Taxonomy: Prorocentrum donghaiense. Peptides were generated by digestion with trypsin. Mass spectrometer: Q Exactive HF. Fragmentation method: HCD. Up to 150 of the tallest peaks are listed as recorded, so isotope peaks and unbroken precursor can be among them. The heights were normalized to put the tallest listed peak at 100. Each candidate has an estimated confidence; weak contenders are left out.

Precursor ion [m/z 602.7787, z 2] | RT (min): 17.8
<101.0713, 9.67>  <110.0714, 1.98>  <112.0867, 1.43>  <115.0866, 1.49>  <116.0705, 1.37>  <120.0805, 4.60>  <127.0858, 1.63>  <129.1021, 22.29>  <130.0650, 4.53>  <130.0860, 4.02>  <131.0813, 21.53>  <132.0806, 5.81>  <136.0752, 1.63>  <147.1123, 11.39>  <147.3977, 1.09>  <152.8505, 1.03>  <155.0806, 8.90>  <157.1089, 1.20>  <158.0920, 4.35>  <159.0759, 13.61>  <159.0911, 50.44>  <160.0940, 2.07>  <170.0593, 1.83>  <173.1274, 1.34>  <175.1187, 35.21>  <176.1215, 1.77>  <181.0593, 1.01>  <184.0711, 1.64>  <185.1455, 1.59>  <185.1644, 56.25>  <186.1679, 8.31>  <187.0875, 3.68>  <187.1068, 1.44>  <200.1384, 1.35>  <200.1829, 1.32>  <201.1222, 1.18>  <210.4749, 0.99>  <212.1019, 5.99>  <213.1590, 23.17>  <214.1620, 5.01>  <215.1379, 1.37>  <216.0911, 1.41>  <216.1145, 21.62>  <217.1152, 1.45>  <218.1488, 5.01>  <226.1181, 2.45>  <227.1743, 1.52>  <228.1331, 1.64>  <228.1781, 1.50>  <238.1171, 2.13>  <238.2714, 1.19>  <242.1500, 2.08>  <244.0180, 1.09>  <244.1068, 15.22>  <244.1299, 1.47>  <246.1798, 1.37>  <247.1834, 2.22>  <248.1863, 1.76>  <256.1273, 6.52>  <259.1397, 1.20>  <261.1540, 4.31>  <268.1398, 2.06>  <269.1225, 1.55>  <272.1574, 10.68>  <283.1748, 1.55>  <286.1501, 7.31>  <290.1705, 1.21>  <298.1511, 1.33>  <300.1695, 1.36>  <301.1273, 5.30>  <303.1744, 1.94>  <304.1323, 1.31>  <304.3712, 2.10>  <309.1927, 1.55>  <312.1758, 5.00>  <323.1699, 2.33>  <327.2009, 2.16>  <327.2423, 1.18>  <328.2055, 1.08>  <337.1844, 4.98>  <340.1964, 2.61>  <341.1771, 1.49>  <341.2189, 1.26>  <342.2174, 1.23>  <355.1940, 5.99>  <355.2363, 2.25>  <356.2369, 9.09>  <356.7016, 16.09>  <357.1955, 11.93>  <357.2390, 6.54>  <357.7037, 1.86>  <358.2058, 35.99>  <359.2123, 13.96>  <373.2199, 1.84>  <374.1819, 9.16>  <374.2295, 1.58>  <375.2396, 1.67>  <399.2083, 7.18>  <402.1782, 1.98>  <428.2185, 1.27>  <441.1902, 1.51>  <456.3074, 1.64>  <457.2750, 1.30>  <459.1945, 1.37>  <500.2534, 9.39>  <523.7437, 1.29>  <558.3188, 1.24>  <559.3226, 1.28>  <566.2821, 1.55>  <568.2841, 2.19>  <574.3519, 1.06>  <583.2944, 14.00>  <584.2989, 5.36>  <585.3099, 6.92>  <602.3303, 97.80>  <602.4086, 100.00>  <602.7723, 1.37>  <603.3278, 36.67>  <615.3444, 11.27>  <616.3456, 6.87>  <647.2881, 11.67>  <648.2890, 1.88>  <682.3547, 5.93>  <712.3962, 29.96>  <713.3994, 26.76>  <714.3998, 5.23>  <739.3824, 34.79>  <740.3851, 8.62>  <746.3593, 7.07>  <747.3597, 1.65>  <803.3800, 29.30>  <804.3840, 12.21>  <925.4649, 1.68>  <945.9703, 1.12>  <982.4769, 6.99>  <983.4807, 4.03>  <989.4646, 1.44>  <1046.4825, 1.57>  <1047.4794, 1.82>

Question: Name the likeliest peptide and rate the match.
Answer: SAGWGVM[Oxidation]TSHR (confidence 99%)

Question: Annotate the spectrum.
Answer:
110.0714  H immonium
112.0867  R-NH3 immonium
131.0813  a2
157.1089  y1-H2O
158.0920  y1-NH3
159.0759  b2
159.0911  W immonium
160.0940  W immonium M+1
175.1187  y1
176.1215  y1 M+1
301.1273  internal-GWG
304.1323  internal-GVM[Oxidation]
312.1758  y2
374.1819  a4
399.2083  y3
402.1782  b4
441.1902  b5-H2O
459.1945  b5
500.2534  y4
523.7437  y9 2+
583.2944  y5-CH4SO
584.2989  y5-CH4SO M+1
647.2881  y5
648.2890  y5 M+1
739.3824  y7-CH4SO
740.3851  y7-CH4SO M+1
746.3593  y6
747.3597  y6 M+1
803.3800  y7
804.3840  y7 M+1
925.4649  y8-CH4SO
982.4769  y9-CH4SO
983.4807  y9-CH4SO M+1
989.4646  y8
1046.4825  y9
1047.4794  y9 M+1

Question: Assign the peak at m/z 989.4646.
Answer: The identity of the m/z 989.4646 peak is y8: the last 8 residues (WGVMTSHR), charge 1+.

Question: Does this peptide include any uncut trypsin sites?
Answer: Zero.

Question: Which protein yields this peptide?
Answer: phosphopyruvate hydratase (PCOR1329_LOCUS6598, A0ABN9PW94, Prorocentrum cordatum), residues 374 to 384.

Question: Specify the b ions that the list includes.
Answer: b2, b4 and b5.